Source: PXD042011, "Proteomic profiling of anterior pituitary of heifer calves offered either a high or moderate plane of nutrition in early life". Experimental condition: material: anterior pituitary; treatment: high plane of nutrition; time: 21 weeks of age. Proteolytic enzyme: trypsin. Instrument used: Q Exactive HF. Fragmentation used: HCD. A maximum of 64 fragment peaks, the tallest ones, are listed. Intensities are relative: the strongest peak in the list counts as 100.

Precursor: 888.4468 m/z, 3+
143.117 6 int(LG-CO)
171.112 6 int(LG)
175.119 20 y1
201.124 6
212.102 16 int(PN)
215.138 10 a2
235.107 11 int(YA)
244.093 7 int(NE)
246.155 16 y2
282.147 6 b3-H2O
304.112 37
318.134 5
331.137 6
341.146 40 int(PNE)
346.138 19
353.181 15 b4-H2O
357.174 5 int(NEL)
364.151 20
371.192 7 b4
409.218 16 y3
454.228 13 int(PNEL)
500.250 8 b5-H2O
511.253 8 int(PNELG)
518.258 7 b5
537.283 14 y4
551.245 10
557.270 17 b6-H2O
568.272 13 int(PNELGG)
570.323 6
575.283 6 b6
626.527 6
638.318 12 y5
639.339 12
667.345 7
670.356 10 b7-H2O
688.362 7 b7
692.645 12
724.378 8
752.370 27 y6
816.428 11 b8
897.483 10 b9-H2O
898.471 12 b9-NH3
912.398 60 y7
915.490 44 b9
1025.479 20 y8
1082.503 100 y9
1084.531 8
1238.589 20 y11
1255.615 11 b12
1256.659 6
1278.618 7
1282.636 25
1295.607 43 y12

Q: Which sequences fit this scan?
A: ELGAFGLQVPNELGGVGLC[Carbamidomethyl]NTQYAR
Chance of being right: 99%
Not ruled out: none found

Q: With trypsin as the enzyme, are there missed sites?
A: No site was missed.

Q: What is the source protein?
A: Very long-chain specific acyl-CoA dehydrogenase, mitochondrial (ACADVL, P48818), residues 138 to 162.